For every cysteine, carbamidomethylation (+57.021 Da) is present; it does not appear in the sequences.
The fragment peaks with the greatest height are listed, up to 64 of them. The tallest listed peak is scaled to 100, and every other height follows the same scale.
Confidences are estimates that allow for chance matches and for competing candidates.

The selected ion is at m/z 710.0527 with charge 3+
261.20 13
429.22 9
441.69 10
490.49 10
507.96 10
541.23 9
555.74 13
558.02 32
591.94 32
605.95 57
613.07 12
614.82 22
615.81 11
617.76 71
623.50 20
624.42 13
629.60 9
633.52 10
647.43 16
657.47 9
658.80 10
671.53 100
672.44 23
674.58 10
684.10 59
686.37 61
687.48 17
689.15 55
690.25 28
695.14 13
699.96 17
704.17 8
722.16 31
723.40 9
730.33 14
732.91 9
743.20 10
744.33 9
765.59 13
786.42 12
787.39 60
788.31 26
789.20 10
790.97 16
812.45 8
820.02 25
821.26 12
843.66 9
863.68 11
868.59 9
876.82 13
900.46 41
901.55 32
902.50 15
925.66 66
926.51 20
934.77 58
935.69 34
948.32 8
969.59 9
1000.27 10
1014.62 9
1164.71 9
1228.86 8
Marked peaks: y(6) = 686.37; y(7) = 787.39; y(8) = 900.46; y(10)++ = 558.02; y(17)++ = 934.77; b(2) = 261.20; b(4) = 429.22; b(9) = 1014.62; b(11)++ = 614.82; b(12)++ = 671.53; b(13)++ = 722.16; b(15)++ = 820.02; b(11)-H2O++ = 605.95; parent-H2O+++ = 704.17; y(6) M+1 = 687.48; y(7) M+1 = 788.31
Candidate: FIPADEELVTILTPVLDDK
Chance of being right: 90%
Precursor mass error: +0.5 ppm | Intensity explained: 40% | Cleavages seen: 7 of 18 | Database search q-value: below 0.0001 | Precursor neutral mass: 2127.136 Da | Order taken from the database: F1-I2, P3-A4, D5-V9, T10-I11, P14-V15, L16-K19

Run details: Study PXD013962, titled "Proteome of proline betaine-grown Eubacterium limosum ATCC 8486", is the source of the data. The sample was sourced from Eubacterium limosum. Conditions of this sample: strain: ATCC 8486; material: cells; medium: defined medium with 50 mM proline betaine; treatment: growth substrate proline betaine. Digest: trypsin. Acquisition was done on Orbitrap Fusion. Fragment masses are of low resolution, good to about 0.5 m/z.